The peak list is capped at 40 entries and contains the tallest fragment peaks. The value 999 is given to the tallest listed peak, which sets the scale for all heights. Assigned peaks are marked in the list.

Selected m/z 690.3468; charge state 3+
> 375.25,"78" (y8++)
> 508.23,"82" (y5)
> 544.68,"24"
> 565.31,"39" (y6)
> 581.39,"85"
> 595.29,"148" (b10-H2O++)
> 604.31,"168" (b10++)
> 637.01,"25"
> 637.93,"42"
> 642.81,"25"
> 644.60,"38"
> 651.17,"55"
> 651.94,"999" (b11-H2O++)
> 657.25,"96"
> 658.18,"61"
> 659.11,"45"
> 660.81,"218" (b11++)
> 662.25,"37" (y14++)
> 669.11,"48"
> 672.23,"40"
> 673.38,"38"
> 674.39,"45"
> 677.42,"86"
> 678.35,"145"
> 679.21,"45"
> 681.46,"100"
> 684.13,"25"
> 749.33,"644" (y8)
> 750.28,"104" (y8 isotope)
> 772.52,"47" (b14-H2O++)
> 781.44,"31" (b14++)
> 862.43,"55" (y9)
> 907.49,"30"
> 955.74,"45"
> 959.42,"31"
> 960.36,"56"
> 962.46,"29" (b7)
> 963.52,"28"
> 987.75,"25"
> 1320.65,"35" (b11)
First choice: [TMT6plex]-TLSQSSESGTLPSGPPGHT 99%
Modified residues: a TMT 6/10/11-plex tag on the N-terminus | Calculated mass: 2068.0276 Da | Precursor error: -4.3 ppm | Explained intensity: 68% | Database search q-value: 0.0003 | Taxon: Rattus norvegicus | Cleavage: one end was not made by the enzyme | Order not shown by the fragments: T1-S5, S6-E7, S8-T10, P12-S13, P15-T19

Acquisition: Taxonomy: Rattus norvegicus. Sample details: strain: Han Wistar (RjHan:WI); time: 12 weeks on diet; diet: CDAA and CSAA animals mixed in one TMT plex. Digest: trypsin. Recorded with CID fragmentation (instrument: Orbitrap Fusion Lumos). Fragment masses are of low resolution, good to about 0.5 m/z.